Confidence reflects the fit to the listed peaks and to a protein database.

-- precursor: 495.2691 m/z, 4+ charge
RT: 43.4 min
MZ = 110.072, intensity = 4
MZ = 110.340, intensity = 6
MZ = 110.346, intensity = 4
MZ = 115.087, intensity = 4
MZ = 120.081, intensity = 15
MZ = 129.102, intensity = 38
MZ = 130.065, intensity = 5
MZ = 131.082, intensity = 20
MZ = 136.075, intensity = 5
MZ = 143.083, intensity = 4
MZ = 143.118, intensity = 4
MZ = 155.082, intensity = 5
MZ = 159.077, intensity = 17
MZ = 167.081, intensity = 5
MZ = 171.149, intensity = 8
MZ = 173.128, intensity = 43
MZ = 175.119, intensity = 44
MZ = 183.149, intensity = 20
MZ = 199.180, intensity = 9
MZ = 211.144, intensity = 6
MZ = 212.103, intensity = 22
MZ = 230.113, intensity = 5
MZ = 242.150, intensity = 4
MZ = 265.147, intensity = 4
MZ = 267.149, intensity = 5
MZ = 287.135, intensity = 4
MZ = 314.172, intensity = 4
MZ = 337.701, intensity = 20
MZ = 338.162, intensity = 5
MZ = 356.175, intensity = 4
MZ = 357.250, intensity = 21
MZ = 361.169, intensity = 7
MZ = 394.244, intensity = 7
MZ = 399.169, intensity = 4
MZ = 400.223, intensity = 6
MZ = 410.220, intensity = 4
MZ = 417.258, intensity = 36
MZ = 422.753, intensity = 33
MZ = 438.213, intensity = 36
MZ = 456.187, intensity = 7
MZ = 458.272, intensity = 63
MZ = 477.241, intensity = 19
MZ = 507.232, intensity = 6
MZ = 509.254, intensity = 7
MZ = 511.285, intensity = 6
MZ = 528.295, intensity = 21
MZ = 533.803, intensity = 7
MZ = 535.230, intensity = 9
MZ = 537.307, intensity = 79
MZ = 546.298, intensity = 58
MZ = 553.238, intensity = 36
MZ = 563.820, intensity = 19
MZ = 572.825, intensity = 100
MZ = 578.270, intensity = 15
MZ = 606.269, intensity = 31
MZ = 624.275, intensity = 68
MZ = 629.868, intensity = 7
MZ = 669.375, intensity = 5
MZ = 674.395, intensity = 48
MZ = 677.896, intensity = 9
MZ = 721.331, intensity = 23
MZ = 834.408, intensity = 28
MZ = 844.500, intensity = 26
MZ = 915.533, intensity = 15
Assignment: APGPWDPLASAAGLKEGGKR 99%
Modifications: none | Formula: C88H140N26O26 | Theoretical neutral mass: 1977.0432 Da | Mass error: +2.1 ppm | Matched intensity: 78% | Cleavages seen: 12 of 19 | Protein: DnaJ homolog subfamily B member 6 (DNAJB6, O75190) | Protein positions: 288-307 | Precursor neutral mass: 1977.047 Da | Order not shown by the fragments: A1-W5, S10-A11, G17-K19
Fragment annotation:
* 115.09 = internal-AA-CO
* 131.08 = internal-AS-CO
* 143.08 = internal-AA
* 155.08 = internal-PG
* 159.08 = internal-AS
* 175.12 = y1
* 183.15 = internal-PL-CO
* 211.14 = internal-PL
* 212.10 = internal-ASA-H2O
* 230.11 = internal-ASA
* 242.15 = internal-AGL
* 287.14 = internal-SAAG
* 337.70 = y6^2
* 394.24 = y7^2
* 399.17 = internal-PWD
* 417.26 = y4
* 422.75 = y8^2
* 438.21 = internal-PGPW
* 456.19 = internal-GPWD
* 458.27 = y9^2
* 509.25 = b5
* 511.29 = internal-PLASAA
* 528.30 = y5-H2O
* 537.31 = y11^2
* 546.30 = y5
* 553.24 = internal-PGPWD
* 563.82 = y12-H2O^2
* 572.83 = y12^2
* 606.27 = b6-H2O
* 624.28 = b6
* 669.38 = y14-NH3^2
* 674.40 = y6
* 677.90 = y14^2
* 721.33 = b7
* 834.41 = b8
* 844.50 = y8
* 915.53 = y9

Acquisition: Sampled organism(s): Homo sapiens. Cleaved with trypsin. Note that fragmentation was by HCD.